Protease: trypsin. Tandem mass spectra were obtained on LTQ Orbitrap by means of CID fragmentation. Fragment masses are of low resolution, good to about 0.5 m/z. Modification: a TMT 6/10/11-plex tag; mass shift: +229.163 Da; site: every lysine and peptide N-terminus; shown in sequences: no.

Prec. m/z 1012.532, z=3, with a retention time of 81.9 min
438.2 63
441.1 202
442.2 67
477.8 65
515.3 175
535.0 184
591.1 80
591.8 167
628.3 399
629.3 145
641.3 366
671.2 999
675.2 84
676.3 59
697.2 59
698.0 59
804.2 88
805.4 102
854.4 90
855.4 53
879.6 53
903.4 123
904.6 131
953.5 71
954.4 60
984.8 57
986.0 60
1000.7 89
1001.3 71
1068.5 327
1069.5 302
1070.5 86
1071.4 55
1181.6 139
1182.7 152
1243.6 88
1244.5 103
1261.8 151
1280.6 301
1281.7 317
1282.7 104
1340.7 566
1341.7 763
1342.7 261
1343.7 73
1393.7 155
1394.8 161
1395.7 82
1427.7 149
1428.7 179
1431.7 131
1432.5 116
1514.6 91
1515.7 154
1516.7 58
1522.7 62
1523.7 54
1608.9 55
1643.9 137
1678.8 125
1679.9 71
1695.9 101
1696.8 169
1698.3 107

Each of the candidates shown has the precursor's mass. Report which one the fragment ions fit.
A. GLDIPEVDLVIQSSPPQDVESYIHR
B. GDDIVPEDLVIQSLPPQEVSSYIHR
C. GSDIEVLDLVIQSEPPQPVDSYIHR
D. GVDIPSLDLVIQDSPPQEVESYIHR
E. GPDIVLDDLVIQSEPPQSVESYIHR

A, which is GLDIPEVDLVIQSSPPQDVESYIHR.

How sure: high
Assigned peaks: {"b3": 515.3, "b8++": 535.0, "b4": 628.3, "b4 isotope": 629.3, "y11++": 671.2, "y5": 675.2, "y6": 804.2, "b13++": 805.4, "b6": 854.4, "b6 isotope": 855.4, "y23+++": 879.6, "y7": 903.4, "b7": 953.5, "y17++": 984.8, "b17-H2O++": 1000.7, "y8-NH3": 1001.3, "b8": 1068.5, "b9": 1181.6, "y10": 1243.6, "b10": 1280.6, "y11": 1340.7, "b11": 1393.7, "b11 isotope": 1394.8, "y12": 1427.7, "b24++": 1431.7, "y13": 1514.6, "b13": 1608.9, "b14": 1695.9}